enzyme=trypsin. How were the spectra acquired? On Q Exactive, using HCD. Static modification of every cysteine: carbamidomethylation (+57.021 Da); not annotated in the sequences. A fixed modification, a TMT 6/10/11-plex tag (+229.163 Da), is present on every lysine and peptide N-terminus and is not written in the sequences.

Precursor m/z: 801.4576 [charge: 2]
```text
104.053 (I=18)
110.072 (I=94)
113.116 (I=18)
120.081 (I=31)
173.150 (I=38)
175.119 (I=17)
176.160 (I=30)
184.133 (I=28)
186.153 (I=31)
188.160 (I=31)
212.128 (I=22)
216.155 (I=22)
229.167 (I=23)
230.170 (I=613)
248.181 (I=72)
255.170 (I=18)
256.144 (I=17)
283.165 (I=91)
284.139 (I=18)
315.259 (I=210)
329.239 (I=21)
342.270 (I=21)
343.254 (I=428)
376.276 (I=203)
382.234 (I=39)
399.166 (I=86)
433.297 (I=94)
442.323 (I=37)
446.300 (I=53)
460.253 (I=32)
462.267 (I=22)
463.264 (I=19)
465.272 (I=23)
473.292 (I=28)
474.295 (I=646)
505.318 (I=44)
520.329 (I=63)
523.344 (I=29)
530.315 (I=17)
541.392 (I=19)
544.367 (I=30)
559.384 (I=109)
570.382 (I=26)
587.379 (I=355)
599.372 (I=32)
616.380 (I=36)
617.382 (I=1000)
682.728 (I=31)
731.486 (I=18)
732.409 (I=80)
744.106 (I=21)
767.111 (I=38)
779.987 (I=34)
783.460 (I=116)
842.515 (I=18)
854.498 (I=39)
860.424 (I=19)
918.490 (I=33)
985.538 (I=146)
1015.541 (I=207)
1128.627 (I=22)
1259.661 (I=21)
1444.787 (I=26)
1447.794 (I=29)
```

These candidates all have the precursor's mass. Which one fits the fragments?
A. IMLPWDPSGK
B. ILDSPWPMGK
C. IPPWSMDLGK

A fits best. Matched b and y ion counts: 13 for A, 4 for B and 4 for C.

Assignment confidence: very strong, 99%
Fragment ions:
m/z 376.276: y1+
m/z 433.297: y2+
m/z 520.329: y3+
m/z 617.382: y4+
m/z 732.409: y5+
m/z 918.490: y6+
m/z 1015.541: y7+
m/z 1128.627: y8+
m/z 1259.661: y9+
m/z 343.254: b1+
m/z 474.295: b2+
m/z 587.379: b3+
m/z 985.538: b6+
m/z 599.372: y4-H2O+
m/z 315.259: a1+
m/z 446.300: a2+
m/z 559.384: a3+
m/z 256.144: internal PW-CO
m/z 284.139: internal PW
m/z 399.166: internal PWD
m/z 104.053: M immonium
m/z 230.170: cleaved tag